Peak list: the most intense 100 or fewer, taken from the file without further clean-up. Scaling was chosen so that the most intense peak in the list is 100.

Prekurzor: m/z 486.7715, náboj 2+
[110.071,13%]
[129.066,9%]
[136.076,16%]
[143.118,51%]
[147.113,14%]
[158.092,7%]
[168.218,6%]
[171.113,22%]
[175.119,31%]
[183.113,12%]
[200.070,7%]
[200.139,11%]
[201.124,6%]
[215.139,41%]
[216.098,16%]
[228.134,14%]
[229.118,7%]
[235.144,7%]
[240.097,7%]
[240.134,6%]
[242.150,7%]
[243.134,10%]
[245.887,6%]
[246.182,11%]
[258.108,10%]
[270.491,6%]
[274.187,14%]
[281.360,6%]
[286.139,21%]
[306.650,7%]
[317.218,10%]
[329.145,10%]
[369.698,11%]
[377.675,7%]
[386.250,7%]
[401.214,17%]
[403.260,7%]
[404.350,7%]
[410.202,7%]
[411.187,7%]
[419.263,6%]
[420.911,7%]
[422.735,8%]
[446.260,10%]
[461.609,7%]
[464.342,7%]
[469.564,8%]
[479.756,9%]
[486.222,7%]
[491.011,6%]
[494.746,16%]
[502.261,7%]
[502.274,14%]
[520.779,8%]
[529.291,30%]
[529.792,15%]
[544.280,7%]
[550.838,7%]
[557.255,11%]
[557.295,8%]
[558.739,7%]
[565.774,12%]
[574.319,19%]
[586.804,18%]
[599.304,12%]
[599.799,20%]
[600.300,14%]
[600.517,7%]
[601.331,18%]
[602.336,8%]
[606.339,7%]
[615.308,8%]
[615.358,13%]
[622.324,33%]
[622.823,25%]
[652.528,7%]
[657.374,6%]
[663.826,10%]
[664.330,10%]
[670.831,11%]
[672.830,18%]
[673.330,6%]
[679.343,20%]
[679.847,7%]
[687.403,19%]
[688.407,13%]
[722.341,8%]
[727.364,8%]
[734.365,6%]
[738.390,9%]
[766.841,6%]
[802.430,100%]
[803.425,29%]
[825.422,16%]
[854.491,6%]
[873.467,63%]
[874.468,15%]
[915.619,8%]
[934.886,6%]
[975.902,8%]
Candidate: VADLQEAVK - 0.99
Precursor error: -0.3 ppm; Bonds covered: 8 of 8; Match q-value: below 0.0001; Organism: Chlamydomonas reinhardtii; Observed mass: 971.528 Da; Residues whose order the peaks leave open: none
Peak assignments:
147.113	y1+
246.182	y2+
317.218	y3+
446.260	y4+
574.319	y5+
687.403	y6+
802.430	y7+
873.467	y8+
171.113	b2+
286.139	b3+
727.364	b7+
557.295	y5-NH3+
143.118	a2+
329.145	internal QEA
486.222	internal DLQE
688.407	y6+ isotope
874.468	y8+ isotope
Probably mixed in: LEQVYSHVTPER/3 at m/z 486.58, with y1+ 175.119, b2+ 243.134, y3+ 401.214, y4+ 502.261, y5+ 601.331, y6+ 738.390, y7+ 825.422

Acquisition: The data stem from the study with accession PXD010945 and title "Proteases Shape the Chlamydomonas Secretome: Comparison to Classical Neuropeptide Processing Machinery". Source species: Chlamydomonas reinhardtii. Experimental condition: material: soluble secretome of mating gametes; extract: SDS-PAGE gel slice, tryptic digest. The digesting enzyme was trypsin. Instrument used: Orbitrap Fusion.